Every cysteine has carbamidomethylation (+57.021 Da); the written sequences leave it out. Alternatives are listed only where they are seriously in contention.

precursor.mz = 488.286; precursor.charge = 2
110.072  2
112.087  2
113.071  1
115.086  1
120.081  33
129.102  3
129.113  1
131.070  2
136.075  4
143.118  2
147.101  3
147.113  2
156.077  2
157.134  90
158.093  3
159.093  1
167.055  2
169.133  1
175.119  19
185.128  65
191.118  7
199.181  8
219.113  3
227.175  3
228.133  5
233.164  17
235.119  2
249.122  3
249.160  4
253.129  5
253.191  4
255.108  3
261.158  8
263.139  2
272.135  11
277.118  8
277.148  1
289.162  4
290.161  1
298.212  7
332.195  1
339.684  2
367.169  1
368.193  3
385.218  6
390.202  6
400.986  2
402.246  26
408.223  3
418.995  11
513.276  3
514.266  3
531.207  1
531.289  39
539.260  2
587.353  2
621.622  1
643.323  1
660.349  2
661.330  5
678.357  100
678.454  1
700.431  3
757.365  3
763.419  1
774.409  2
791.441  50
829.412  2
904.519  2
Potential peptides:
  ALIFELNR, 0.99
Elemental formula: C45H74N12O12
Calculated monoisotopic mass: 974.5549 Da
Share of listed intensity explained: 85%
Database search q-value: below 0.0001
Residues whose order the peaks leave open: none
Peak identities: 112.087 R-NH3 immonium, 120.081 F immonium, 129.113 R immonium, 157.134 a2, 158.093 y1-NH3, 175.119 y1, 185.128 b2, 199.181 LI-CO internal, 227.175 LI internal, 228.133 LN internal, 233.164 IF-CO internal, 249.122 FE-CO internal, 261.158 IF internal, 272.135 y2-NH3, 277.118 FE internal, 289.162 y2, 298.212 b3, 339.684 y5++, 385.218 y3-NH3, 390.202 IFE internal, 402.246 y3, 513.276 y4-H2O, 514.266 y4-NH3, 531.289 y4, 660.349 y5-H2O, 661.330 y5-NH3, 678.357 y5, 774.409 y6-NH3, 791.441 y6, 904.519 y7

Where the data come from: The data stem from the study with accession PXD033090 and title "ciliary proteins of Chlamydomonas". The biological material was derived from Chlamydomonas reinhardtii. The sample: strain: 21gr (CC-1690, mt+); genotype: wild type; material: cilia. Peptides were generated by digestion with trypsin. MS/MS on Q Exactive HF, fragmentation by HCD.